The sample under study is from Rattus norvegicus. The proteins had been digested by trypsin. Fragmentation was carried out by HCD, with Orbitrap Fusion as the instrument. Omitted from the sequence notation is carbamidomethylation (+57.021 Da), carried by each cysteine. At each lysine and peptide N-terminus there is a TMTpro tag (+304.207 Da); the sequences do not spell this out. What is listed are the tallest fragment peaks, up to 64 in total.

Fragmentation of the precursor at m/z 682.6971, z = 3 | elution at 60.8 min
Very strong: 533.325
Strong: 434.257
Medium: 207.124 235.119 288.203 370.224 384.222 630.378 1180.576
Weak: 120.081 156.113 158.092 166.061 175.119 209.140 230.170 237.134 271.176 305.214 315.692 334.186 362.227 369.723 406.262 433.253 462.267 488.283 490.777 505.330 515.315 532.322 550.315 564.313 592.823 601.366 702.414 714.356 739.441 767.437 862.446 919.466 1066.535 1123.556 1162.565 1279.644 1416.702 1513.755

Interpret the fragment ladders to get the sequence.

From precursor m/z 682.6971 and charge 3+, the neutral mass comes to 2045.069 Da.

In the y series, reading runs from the C-terminus and begins at water plus a proton (19.018):
y1 175.119: +156.101 = R
y2 288.203: +113.084 = L/I
y4 488.283: +200.080 = a gap consistent with A + E
y5 601.366: +113.083 = L/I
y6 702.414: +101.048 = T
y7 862.446: +160.032 = C(+57.02)
y8 919.466: +57.020 = G
y9 1066.535: +147.069 = F
y10 1123.556: +57.021 = G
y11 1180.576: +57.020 = G
y12 1279.644: +99.068 = V
y13 1416.702: +137.058 = H
y14 1513.755: +97.053 = P
Difference between MH+ and the last y ion: 532.32 = a gap consistent with D + L/I, or E + V, after taking off the terminal +304.21

Take a proton (1.007) as the start and read the b series from the N-terminus:
b1 434.257: +433.250 = E with the terminal +304.21
b2 533.325: +99.068 = V
b3 630.378: +97.053 = P
b4 767.437: +137.059 = H

Reading, N- to C-terminus: EVPHVGGFGCTL<200.080>LR (unresolved stretches are given as masses). I and L are not distinguished.

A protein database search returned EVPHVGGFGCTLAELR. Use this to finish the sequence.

AE weighs 200.080, for the gap of 200.080.
Its calculated mass is 2045.069 Da, and the precursor gives 2045.069.

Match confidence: 0.99
Peaks accounted for: 120.081: imm(F) | 158.092: y1-17 | 175.119: y1 | 207.124: int PH-28 | 209.140: int HV-28 | 235.119: int PH | 237.134: int HV | 271.176: y2-17 | 288.203: y2 | 305.214: intact tag | 334.186: int VPH | 384.222: b4^2 | 406.262: a1 | 433.253: int VPHV | 434.257: b1 | 462.267: b6^2 | 488.283: y4 | 490.777: b7^2 | 505.330: a2 | 515.315: b2-18 | 533.325: b2 | 564.313: b8^2 | 592.823: b9^2 | 601.366: y5 | 630.378: b3 | 702.414: y6 | 714.356: b11-18^2 | 739.441: a4 | 767.437: b4 | 862.446: y7 | 919.466: y8 | 1066.535: y9 | 1123.556: y10 | 1162.565: y11-18 | 1180.576: y11 | 1279.644: y12 | 1416.702: y13 | 1513.755: y14